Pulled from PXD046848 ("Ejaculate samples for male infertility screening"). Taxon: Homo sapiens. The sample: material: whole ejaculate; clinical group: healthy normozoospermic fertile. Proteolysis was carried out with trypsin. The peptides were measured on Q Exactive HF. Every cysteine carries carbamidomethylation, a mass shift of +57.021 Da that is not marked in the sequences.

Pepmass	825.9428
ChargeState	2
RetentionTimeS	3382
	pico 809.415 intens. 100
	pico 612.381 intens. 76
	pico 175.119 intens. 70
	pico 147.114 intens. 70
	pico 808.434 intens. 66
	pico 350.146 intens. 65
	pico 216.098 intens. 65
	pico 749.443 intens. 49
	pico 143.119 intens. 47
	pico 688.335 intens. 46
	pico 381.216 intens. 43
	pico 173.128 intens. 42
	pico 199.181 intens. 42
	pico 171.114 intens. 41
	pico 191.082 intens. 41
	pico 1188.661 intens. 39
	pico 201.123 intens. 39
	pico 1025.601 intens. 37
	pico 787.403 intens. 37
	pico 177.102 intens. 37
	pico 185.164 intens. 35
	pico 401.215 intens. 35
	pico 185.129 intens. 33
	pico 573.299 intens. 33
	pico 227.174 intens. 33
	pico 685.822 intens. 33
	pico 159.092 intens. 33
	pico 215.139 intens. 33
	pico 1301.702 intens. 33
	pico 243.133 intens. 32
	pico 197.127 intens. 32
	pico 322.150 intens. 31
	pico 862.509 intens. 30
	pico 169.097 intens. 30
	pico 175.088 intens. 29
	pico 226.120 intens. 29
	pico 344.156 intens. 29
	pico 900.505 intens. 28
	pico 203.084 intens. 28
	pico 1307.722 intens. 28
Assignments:
* 175.119 = y1 +R
* 612.381 = y5
* 749.443 = y6 +H
* 862.509 = y7 +L
* 1025.601 = y8 +Y
* 1188.661 = y9 +Y
* 350.146 = b2 +YW
* 322.150 = a2
* 159.092 = W immonium
Plausible peptides:
  YWLYYLHPVLQR - 99%
Theoretical neutral mass: 1649.8718 Da | Precursor error: -0.5 ppm | Matched intensity: 26% | Backbone bonds with an ion: 7 of 11 | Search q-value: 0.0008 | Protein match: Beta-1,4-galactosyltransferase 1 (B4GALT1, P15291) | Organism: Homo sapiens | Order taken from the database: Y1-W2, P8-Q11